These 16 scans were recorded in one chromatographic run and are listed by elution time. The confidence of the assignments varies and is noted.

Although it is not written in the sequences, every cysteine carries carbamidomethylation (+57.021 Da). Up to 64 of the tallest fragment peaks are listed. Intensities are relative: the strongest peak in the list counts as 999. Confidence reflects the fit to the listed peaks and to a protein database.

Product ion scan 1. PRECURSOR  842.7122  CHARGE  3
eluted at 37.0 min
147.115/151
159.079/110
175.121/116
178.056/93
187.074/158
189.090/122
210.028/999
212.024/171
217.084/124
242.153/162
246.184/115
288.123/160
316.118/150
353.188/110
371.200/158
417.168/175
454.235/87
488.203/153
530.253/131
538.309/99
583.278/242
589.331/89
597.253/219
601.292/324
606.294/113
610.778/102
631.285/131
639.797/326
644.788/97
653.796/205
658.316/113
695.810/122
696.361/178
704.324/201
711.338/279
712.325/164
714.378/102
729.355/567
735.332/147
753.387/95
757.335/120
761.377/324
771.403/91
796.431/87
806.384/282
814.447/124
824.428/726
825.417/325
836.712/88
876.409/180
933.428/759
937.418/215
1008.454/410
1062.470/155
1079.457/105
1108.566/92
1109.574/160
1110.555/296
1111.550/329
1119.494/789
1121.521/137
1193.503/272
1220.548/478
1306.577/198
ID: SED[Dehydrated]GSIAHQGDNLTGEGDGDDEVVK (confidence 15%) or SEDGSIAHQGD[Dehydrated]NLTGEGDGDDEVVK (confidence 15%) or SEDGS[Dehydrated]IAHQGDNLTGEGDGDDEVVK (confidence 5%)
The doubt is over which residue is modified.
Fragment matches for the first candidate:
y1 147.115
a2 189.090
b2 217.084
y2 246.184
int TGE 288.123
y5 589.331
b12^2 597.253
y12^2 610.778
b13-H2O^2 644.788
b13^2 653.796
y13-H2O^2 658.316
b14-NH3^2 695.810
b14^2 704.324
y7 761.377
prec-H2O^3 836.712
y8 876.409
y9 933.428
y10 1062.470
b11 1079.457
y11 1119.494
b12 1193.503
y12 1220.548
b13 1306.577

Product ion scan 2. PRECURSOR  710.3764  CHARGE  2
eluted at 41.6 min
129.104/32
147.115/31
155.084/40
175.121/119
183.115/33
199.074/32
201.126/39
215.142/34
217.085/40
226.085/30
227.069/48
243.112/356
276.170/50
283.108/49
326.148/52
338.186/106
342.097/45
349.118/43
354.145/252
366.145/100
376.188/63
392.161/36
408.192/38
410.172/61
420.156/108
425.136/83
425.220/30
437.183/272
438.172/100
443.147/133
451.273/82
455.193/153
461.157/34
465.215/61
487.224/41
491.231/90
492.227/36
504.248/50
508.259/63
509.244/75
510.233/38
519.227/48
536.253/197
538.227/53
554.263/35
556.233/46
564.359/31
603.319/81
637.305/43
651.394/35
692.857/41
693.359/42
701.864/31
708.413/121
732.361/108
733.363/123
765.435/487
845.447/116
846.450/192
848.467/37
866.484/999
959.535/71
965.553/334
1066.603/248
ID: AD[Dehydrated]GQTVTGGSILYR (confidence 85%)
Theoretical neutral mass: 1418.7154 Da; Share of listed intensity explained: 58%; Bonds covered: 11 of 13; Species: Carnobacterium maltaromaticum; Residues whose order the peaks leave open: A1-G3
Fragment matches:
y1 175.121
int TV-H2O 183.115
int TV 201.126
b3 226.085
int D[Dehydrated]GQ 283.108
a4 326.148
y2 338.186
b4 354.145
b5-H2O 437.183
b5-NH3 438.172
y3 451.273
b5 455.193
b6-H2O 536.253
b6 554.263
y4 564.359
b7-H2O 637.305
y5 651.394
prec-NH3^2 701.864
y6 708.413
y7 765.435
y8-H2O 848.467
y8 866.484
y9 965.553
y10 1066.603

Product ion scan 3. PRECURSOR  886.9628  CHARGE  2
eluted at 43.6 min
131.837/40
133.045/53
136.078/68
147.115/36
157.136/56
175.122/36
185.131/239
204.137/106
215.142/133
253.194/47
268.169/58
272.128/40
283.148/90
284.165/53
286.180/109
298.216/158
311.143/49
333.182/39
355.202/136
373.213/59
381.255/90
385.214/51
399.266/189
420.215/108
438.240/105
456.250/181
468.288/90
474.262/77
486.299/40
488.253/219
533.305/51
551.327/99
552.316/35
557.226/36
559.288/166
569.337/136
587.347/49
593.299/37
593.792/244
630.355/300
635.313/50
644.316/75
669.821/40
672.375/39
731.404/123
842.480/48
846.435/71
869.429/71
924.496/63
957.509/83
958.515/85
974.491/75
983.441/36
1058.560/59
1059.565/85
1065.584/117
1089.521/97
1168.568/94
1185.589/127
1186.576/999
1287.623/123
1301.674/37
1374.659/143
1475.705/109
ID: LAITSTPN[Deamidated]QDTPLSEGK (confidence 98%)
Theoretical neutral mass: 1771.8840 Da; Share of listed intensity explained: 63%; Bonds covered: 15 of 16; Residues whose order the peaks leave open: L1-A2
Fragment matches:
y1 147.115
a2 157.136
b2 185.131
y2 204.137
int IT 215.142
int AIT-H2O 268.169
int AIT 286.180
b3 298.216
y3 333.182
int AITS 373.213
b4-H2O 381.255
b4 399.266
y4 420.215
b5-H2O 468.288
b5 486.299
y5 533.305
int PN[Deamidated]QDT 557.226
b6-H2O 569.337
b6 587.347
y11^2 593.792
y6 630.355
y12-H2O^2 635.313
y12^2 644.316
y7 731.404
y8 846.435
y9 974.491
y10 1089.521
y11-H2O 1168.568
y11 1186.576
y12 1287.623
y13 1374.659
y14 1475.705

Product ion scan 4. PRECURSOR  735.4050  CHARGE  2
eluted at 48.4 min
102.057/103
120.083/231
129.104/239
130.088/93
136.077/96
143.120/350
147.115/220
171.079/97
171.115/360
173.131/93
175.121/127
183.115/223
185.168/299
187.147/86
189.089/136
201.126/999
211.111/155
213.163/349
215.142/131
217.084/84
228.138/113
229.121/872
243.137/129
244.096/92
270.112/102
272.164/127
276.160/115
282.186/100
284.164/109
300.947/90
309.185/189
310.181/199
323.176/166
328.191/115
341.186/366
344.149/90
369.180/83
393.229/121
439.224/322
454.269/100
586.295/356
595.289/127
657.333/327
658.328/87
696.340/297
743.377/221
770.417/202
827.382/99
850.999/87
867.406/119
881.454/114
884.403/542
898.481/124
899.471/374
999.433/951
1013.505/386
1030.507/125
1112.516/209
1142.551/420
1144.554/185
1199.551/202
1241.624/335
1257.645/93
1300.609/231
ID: IVINMGVGD[Dehydrated]AVSNAK (confidence 40%) or IVINMGVGDAVS[Dehydrated]NAK (confidence 40%)
The doubt is over which residue is modified.
Fragment matches for the first candidate:
y1-H2O 129.104
y1-NH3 130.088
y1 147.115
a2 185.168
y2-NH3 201.126
b2 213.163
y8 743.377
b9 881.454
y10 899.471
y11 1030.507
y12 1144.554
y13 1257.645

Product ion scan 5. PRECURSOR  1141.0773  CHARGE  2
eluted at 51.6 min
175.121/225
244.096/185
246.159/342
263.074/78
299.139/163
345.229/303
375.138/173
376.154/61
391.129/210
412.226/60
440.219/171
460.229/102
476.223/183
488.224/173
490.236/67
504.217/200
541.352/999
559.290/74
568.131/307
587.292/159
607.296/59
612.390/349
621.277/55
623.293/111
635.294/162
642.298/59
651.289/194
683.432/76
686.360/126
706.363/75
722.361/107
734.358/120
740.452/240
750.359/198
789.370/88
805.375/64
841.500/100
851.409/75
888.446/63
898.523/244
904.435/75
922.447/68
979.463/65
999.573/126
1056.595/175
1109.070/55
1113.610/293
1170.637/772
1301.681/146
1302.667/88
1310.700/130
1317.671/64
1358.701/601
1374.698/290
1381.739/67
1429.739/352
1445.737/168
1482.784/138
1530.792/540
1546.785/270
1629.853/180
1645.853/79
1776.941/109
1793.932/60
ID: GADM[Oxidation]IFVTAGMGGGTGTGAAPVVAR as its M+1 isotope (confidence 99%)
Theoretical neutral mass: 2279.1038 Da; Share of listed intensity explained: 72%; Bonds covered: 21 of 24; Species: Carnobacterium maltaromaticum; Residues whose order the peaks leave open: G1-D3, P21-V22
Fragment matches:
y1 175.121
b3 244.096
y2 246.159
int DM[Oxidation] 263.074
y3 345.229
b4 391.129
b5-CH4SO 440.219
a5 476.223
b5 504.217
y5 541.352
b6-CH4SO 587.292
y6 612.390
a6 623.293
b6 651.289
y7 683.432
b7-CH4SO 686.360
y17-H2O^2 706.363
a7 722.361
y8 740.452
b7 750.359
y9 841.500
b8 851.409
y10 898.523
b9-H2O 904.435
b9 922.447
b10 979.463
y11 999.573
y12 1056.595
y13 1113.610
y14 1170.637
y15 1301.681
y16 1358.701
y17 1429.739
y18 1530.792
y19 1629.853
y20 1776.941

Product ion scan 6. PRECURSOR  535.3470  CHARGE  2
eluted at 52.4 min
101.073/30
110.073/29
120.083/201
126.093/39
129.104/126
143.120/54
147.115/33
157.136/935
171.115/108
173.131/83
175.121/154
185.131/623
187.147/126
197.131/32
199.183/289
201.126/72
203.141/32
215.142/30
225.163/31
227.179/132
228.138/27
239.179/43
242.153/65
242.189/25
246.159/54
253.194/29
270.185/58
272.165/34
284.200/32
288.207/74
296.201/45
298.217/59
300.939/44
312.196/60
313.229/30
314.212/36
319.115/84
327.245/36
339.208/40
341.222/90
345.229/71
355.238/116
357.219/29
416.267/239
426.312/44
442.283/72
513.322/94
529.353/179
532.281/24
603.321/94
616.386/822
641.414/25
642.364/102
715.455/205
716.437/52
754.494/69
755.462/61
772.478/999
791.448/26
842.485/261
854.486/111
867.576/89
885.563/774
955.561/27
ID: AILGVSIAVAR (confidence 99%)
Theoretical neutral mass: 1068.6655 Da; Share of listed intensity explained: 71%; Bonds covered: 9 of 10; Residues whose order the peaks leave open: A1-I2
Fragment matches:
int LG-CO 143.120
a2 157.136
int LG 171.115
int SI-CO 173.131
y1 175.121
b2 185.131
int IL-CO 199.183
int SI 201.126
int IL 227.179
int AVA 242.153
y2 246.159
int LGV 270.185
int SIA 272.165
int ILG 284.200
b3 298.217
a4 327.245
y3 345.229
b4 355.238
int LGVS 357.219
y4 416.267
y5 529.353
y6 616.386
y7 715.455
y8 772.478
y9 885.563

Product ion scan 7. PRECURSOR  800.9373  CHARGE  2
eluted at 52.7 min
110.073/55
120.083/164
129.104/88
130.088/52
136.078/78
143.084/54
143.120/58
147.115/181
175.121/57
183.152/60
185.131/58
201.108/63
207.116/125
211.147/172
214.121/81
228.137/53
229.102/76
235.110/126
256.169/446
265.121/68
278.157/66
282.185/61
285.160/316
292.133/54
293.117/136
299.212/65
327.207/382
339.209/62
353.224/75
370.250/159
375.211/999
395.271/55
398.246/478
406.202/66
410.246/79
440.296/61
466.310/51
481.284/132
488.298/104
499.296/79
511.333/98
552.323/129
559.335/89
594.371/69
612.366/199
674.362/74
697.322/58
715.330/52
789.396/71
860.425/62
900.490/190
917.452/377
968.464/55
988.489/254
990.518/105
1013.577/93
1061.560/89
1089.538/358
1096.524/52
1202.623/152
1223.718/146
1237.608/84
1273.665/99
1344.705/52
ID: AAIAALTAGADDALPMK as its M+1 isotope (confidence 99%)
Theoretical neutral mass: 1598.8338 Da; Share of listed intensity explained: 62%; Bonds covered: 15 of 16; Residues whose order the peaks leave open: none
Fragment matches:
y1-H2O 129.104
y1-NH3 130.088
b2 143.084
y1 147.115
int LP-CO 183.152
int AI 185.131
int PM-CO 201.108
int LP 211.147
int PM 229.102
b3 256.169
y2 278.157
int ALP 282.185
a4 299.212
b4 327.207
a5 370.250
y3 375.211
b5 398.246
y4 488.298
b6 511.333
y5 559.335
b7-H2O 594.371
y6 674.362
y7 789.396
y8 860.425
y9 917.452
y10 988.489
y11 1089.538
y12 1202.623
y13 1273.665
y14 1344.705

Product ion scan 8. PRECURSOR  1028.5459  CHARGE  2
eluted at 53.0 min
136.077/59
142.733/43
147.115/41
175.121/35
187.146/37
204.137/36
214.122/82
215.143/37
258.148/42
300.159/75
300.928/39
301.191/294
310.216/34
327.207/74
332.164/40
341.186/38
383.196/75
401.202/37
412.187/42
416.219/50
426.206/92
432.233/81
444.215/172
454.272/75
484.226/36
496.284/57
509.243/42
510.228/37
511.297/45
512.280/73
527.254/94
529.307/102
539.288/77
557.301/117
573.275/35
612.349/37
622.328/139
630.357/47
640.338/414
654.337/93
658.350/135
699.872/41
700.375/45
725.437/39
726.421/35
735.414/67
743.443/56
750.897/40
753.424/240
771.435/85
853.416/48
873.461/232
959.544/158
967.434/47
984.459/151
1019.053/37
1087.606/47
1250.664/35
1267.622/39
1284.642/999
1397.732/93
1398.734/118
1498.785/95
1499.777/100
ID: SGIGEITIPANEPGSSIMPGK as its M+1 isotope (confidence 98%)
Theoretical neutral mass: 2054.0354 Da; Share of listed intensity explained: 66%; Bonds covered: 10 of 20; Species: Carnobacterium maltaromaticum; Residues whose order the peaks leave open: S1-I3, G4-E5, P9-E12, P13-I17
Fragment matches:
y1 147.115
int IT-CO 187.146
y2 204.137
int IT 215.143
b3 258.148
int IGE 300.159
y3 301.191
int PANE 412.187
a5 416.219
b5-H2O 426.206
y4 432.233
b5 444.215
int PANEP 509.243
a6 529.307
b6-H2O 539.288
b6 557.301
int PGSSIM 573.275
a7 630.357
b7-H2O 640.338
b7 658.350
a8 743.443
b8-H2O 753.424
b8 771.435
y9 873.461
y13-NH3 1267.622
y13 1284.642
y14 1397.732
y14 13C 1398.734
y15 1498.785
y15 13C 1499.777

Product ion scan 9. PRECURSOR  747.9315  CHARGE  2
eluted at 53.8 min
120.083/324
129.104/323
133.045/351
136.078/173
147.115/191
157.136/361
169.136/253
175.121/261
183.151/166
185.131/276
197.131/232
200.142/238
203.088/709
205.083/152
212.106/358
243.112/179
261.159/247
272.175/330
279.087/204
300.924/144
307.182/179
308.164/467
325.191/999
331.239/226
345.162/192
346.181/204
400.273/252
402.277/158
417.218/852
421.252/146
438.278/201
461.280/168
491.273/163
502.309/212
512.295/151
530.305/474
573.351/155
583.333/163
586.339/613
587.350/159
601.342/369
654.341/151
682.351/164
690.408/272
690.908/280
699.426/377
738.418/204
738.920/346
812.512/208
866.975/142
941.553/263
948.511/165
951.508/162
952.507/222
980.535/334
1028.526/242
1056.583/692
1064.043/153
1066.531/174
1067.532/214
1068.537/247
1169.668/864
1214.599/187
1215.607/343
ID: NPILDELIGEKPR as its M+1 isotope (confidence 99%)
Theoretical neutral mass: 1492.8249 Da; Share of listed intensity explained: 42%; Bonds covered: 11 of 12; Species: Carnobacterium maltaromaticum; Residues whose order the peaks leave open: G9-E10
Fragment matches:
y1 175.121
b2 212.106
y2 272.175
b3-H2O 307.182
b3-NH3 308.164
b3 325.191
y3 400.273
b4-NH3 421.252
b4 438.278
y5 586.339
b6 682.351
y12^2 690.408
y12^2 13C 690.908
y6 699.426
prec-H2O^2 738.418
prec-NH3^2 738.920
y7 812.512
y8 941.553
b9-NH3 948.511
y9 1056.583
y10 1169.668

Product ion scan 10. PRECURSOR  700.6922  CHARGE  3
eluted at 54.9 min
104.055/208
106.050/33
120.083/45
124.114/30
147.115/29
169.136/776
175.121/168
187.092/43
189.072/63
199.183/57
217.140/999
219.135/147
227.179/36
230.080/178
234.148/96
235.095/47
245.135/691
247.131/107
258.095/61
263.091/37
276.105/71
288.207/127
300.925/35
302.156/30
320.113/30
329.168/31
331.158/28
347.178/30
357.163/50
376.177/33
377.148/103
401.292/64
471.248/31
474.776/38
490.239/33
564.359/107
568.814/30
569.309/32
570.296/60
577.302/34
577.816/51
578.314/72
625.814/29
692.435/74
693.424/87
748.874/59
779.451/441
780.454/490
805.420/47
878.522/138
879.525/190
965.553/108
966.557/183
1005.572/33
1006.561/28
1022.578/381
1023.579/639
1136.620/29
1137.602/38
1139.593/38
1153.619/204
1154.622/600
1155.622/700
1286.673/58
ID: DNFLILDEPTNHLDIDSK as its M+1 isotope (confidence 75%)
Fragment matches:
Imm-F 120.083
y1 147.115
b2 230.080
y2 234.148
b3 377.148
y8^2 471.248
b4 490.239
y10^2 570.296
y11-H2O^2 625.814
y13^2 748.874
y14^2 805.420
y10 1139.593

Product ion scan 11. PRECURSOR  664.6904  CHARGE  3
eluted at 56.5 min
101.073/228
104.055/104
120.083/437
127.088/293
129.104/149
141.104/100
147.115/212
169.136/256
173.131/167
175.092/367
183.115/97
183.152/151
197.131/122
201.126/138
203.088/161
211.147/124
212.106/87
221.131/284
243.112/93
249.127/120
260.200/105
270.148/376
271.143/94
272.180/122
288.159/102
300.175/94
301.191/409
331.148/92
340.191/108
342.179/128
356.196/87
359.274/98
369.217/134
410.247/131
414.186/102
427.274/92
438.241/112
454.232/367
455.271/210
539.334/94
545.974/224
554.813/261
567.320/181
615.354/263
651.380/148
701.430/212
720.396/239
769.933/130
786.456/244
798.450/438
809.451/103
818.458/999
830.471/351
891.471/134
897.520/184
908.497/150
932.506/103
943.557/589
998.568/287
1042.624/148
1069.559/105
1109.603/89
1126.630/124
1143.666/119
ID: DPNRPIGSFMFLGPTGVGK as its M+2 isotope (confidence 35%)
Fragment matches:
Imm-M 104.055
Imm-F 120.083
y1-H2O 129.104
y1 147.115
y7 615.354

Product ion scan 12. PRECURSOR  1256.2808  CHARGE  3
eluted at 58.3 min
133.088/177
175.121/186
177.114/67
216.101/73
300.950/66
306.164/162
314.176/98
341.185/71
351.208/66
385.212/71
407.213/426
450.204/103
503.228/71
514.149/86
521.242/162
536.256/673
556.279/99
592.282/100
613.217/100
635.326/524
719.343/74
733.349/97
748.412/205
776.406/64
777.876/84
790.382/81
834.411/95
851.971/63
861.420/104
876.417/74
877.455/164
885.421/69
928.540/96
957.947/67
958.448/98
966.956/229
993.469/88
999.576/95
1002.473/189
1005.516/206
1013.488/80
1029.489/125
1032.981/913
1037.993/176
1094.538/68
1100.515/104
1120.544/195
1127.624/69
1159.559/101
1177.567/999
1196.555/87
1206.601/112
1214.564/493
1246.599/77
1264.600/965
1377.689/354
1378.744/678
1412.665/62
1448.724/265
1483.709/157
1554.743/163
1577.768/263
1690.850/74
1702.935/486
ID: AMIDVASHSTSNPTAASQYAAIEALSGDQEIVETMR as its M+2 isotope (confidence 99%)
Theoretical neutral mass: 3763.7669 Da; Share of listed intensity explained: 70%; Bonds covered: 24 of 35; Species: Carnobacterium maltaromaticum; Residues whose order the peaks leave open: A1-T10, P13-T14, S17-Q18
Fragment matches:
y1 175.121
int SQ 216.101
y2 306.164
int AIE 314.176
int PTAA 341.185
int AAIE 385.212
y3 407.213
int ASQY 450.204
y4 536.256
int PTAASQ 556.279
y5 635.326
b15-H2O^2 733.349
y6 748.412
b16^2 777.876
b18-H2O^2 876.417
y7 877.455
b18^2 885.421
b19-H2O^2 957.947
b19-NH3^2 958.448
b19^2 966.956
b20-H2O^2 993.469
b20^2 1002.473
y8 1005.516
b10 1013.488
b21-NH3^2 1029.489
b21^2 1037.993
b22^2 1094.538
b11 1100.515
y9 1120.544
y10-H2O 1159.559
y10 1177.567
b12-H2O 1196.555
b12 1214.564
y11-H2O 1246.599
y11 1264.600
y12 1377.689
b14 1412.665
y13 1448.724
b15 1483.709
b16 1554.743
y14 1577.768
y15 1690.850

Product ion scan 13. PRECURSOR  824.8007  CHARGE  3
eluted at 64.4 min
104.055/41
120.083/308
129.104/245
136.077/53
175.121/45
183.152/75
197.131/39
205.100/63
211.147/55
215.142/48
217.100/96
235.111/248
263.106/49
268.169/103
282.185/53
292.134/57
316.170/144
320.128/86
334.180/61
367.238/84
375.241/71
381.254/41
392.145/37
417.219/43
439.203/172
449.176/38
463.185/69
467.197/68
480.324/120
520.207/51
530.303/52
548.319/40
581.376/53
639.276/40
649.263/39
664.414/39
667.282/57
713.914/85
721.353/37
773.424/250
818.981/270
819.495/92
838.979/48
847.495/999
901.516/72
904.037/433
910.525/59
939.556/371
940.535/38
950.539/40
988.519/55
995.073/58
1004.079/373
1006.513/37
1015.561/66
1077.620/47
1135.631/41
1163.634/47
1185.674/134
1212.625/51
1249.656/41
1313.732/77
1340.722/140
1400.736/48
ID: FGNFEAIGPILQGLNKPVSDLSR (confidence 90%)
Theoretical neutral mass: 2471.3173 Da; Share of listed intensity explained: 58%; Bonds covered: 15 of 22; Residues whose order the peaks leave open: F1-G2, P9-I10, G13-L14, P17-D20, L21-S22
Fragment matches:
Imm-F 120.083
y1 175.121
int PI-CO 183.152
int PV 197.131
b2 205.100
int PI 211.147
int IGP 268.169
y3 375.241
int IGPI 381.254
y13^2 713.914
y7 773.424
y15^2 818.981
y16-NH3^2 838.979
y16^2 847.495
y8 901.516
y17^2 904.037
y18^2 939.556
y19-H2O^2 995.073
y19^2 1004.079
y9 1015.561
y20^2 1077.620
y11 1185.674
y12 1313.732

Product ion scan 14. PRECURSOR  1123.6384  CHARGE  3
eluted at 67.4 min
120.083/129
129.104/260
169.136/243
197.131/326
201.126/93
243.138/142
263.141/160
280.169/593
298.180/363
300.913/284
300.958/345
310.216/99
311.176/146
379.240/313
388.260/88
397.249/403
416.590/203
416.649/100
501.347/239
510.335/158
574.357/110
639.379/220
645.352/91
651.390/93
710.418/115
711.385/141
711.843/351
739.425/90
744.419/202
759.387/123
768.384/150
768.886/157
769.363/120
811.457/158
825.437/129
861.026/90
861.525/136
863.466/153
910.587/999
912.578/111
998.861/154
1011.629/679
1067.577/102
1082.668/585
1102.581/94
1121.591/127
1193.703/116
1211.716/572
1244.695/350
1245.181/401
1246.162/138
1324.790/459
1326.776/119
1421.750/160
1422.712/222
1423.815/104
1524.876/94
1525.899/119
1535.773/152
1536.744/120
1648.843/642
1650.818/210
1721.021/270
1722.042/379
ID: KVGMTQVFTEN[Deamidated]GELIPVTVIEATPNVVLQLK (confidence 85%)
Theoretical neutral mass: 3367.8313 Da; Share of listed intensity explained: 59%; Bonds covered: 13 of 30; Species: Carnobacterium maltaromaticum; Residues whose order the peaks leave open: K1-Q6, F8-E10, N11-E13, P16-V19, P24-V27, Q29-K31
Fragment matches:
Imm-F 120.083
y1-H2O 129.104
int PVT-H2O 280.169
int PVT 298.180
int IPV 310.216
int PNV 311.176
y3 388.260
int PVTV 397.249
y4 501.347
int PVTVI 510.335
int PVTVIE 639.379
b6 645.352
int PNVVLQ 651.390
b13^2 711.843
b7 744.419
b14-H2O^2 759.387
b14^2 768.384
b14^2 13C 768.886
y16^2 861.026
y16^2 13C 861.525
y8 910.587
y9 1011.629
y10 1082.668
b10 1121.591
y11-H2O 1193.703
y11 1211.716
y12 1324.790
b14 1535.773
b15 1648.843
y16 1721.021

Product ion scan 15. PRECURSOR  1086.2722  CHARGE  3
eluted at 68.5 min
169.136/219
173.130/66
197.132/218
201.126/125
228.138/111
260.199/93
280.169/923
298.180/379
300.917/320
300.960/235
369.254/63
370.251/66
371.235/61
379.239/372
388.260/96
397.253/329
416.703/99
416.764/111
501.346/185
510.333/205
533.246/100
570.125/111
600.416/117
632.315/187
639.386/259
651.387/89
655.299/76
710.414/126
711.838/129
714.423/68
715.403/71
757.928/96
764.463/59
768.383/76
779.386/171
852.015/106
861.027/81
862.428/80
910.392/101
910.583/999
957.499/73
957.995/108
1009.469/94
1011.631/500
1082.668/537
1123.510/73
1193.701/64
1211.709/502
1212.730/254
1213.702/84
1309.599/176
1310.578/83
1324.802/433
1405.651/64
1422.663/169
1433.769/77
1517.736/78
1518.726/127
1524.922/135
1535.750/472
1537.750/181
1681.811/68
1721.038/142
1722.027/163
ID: VGM[Oxidation]TQVFTENGELIPVTVIEATPNVVLQLK as its M+1 isotope (confidence 99%)
Theoretical neutral mass: 3254.7472 Da; Share of listed intensity explained: 73%; Bonds covered: 18 of 29; Species: Carnobacterium maltaromaticum; Residues whose order the peaks leave open: V1-Q5, T8-E9, G11-E12, P15-V16, T17-V18, P23-V25, L29-K30
Fragment matches:
int PV-CO 169.136
int VT-CO 173.130
int PV 197.132
int VT 201.126
int QV 228.138
y2 260.199
int PVT-H2O 280.169
int PVT 298.180
y3-H2O 370.251
y3-NH3 371.235
y3 388.260
int PVTV 397.253
y4 501.346
int PVTVI 510.333
b5 533.246
y5 600.416
b6 632.315
int PNVVLQ 651.387
b7 779.386
y16-H2O^2 852.015
y16^2 861.027
b8-H2O 862.428
y8 910.583
b9 1009.469
y9 1011.631
y10 1082.668
b10 1123.510
y11-H2O 1193.701
y11 1211.709
b12 1309.599
y12 1324.802
b13-NH3 1405.651
b13 1422.663
b14-H2O 1517.736
b14-NH3 1518.726
y14 1524.922
b14 1535.750
y16 1721.038
y16 13C 1722.027

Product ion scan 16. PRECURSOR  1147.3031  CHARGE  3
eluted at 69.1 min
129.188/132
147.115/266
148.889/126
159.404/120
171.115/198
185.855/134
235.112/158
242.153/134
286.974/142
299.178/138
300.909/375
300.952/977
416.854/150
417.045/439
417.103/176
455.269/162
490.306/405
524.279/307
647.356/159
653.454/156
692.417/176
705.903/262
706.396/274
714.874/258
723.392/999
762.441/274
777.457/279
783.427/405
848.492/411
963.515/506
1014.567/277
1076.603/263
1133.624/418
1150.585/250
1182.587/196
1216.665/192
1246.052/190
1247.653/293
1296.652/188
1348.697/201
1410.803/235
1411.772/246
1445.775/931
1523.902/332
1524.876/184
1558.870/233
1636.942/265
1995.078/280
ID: LGLAYVFIHPADLIILDEPTNGLDASSITTLR as its M+1 isotope (confidence 90%)
Theoretical neutral mass: 3437.8446 Da; Share of listed intensity explained: 52%; Bonds covered: 15 of 31; Species: Carnobacterium maltaromaticum; Residues whose order the peaks leave open: L1-G2, L3-V6, F7-H9, P10-L13, L16-E18, S26-I28, T29-R32
Fragment matches:
b2 171.115
int GLA 242.153
y4 490.306
b13^2 705.903
y14-NH3^2 714.874
y14^2 723.392
b14^2 762.441
y7 777.457
y8 848.492
y9 963.515
b9 1014.567
y10 1076.603
y11 1133.624
y12 1247.653
y13 1348.697
b13 1410.803
y26^2 1411.772
y14 1445.775
b14 1523.902
b15 1636.942

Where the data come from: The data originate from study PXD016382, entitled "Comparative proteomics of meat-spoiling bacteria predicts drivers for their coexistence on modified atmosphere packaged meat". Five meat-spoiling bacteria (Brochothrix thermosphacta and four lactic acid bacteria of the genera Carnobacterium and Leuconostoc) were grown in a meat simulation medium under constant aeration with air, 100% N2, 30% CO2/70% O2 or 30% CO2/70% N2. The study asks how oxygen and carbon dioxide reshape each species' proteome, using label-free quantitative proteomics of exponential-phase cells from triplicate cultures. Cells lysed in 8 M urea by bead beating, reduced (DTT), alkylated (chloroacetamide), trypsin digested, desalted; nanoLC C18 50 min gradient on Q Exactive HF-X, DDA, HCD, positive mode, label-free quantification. Recorded for this sample: material: bacterial cells; medium: meat simulation medium; time: exponential growth phase. Enzymatic digestion was performed using trypsin. Acquired on Q Exactive HF-X with HCD.